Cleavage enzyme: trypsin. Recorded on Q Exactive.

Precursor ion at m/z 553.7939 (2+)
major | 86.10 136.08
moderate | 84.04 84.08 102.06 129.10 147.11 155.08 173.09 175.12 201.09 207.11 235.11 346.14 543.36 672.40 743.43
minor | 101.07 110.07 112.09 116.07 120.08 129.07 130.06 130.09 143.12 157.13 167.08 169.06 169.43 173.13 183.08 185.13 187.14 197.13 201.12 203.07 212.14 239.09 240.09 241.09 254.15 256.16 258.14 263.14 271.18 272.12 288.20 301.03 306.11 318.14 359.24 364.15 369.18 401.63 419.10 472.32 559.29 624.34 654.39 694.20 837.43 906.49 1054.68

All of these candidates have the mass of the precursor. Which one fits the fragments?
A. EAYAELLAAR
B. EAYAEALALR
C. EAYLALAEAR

EAYAEALALR, choice B. b and y ions that find a matching peak: 7 for A, 10 for B and 5 for C.

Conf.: 0.99
Assigned peaks: imm Y = 136.08; imm L/I = 86.10; y1 = 175.12; y5 = 543.36; y6 = 672.40; b2 = 201.09; y7 = 743.43; b3-H2O = 346.14; a2 = 173.09; a1 = 102.06; internal-AY-CO = 207.11; internal-AY = 235.11; imm E-H2O = 84.04; y8 = 906.49; b2-H2O = 183.08; b3 = 364.15; y3 = 359.24; imm R-NH3 = 112.09; y4 = 472.32; internal-AEA = 272.12; y2 = 288.20; y6-H2O = 654.39; internal-ALA = 256.16; internal-AL-CO = 157.13; internal-AL = 185.13; y2-NH3 = 271.18